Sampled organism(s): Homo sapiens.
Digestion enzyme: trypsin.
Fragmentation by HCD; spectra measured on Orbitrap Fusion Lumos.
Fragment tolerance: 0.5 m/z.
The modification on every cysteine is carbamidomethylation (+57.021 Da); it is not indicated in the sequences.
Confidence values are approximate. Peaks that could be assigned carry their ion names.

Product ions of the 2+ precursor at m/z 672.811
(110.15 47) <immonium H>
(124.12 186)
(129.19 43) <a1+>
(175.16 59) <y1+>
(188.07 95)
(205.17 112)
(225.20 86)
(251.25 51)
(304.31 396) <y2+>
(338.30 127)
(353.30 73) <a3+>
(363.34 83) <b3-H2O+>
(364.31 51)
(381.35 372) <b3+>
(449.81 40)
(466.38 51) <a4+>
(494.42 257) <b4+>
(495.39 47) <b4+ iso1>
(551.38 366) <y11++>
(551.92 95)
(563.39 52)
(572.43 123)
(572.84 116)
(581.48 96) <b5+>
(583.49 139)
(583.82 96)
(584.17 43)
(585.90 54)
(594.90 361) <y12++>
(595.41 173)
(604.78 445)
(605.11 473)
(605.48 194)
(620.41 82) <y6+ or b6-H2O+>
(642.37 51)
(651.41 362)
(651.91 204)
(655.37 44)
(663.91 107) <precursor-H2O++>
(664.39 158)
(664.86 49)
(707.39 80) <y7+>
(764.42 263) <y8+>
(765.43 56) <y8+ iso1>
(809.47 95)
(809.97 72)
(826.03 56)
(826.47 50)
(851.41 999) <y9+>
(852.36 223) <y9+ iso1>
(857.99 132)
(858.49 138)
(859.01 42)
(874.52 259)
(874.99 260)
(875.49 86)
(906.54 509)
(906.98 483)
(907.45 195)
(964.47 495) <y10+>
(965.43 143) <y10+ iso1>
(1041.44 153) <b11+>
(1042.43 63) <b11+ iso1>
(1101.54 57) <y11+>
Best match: [Carbamyl]-ISHLSGSGSGDER
Chance of being right: 0.80
Could also be: none found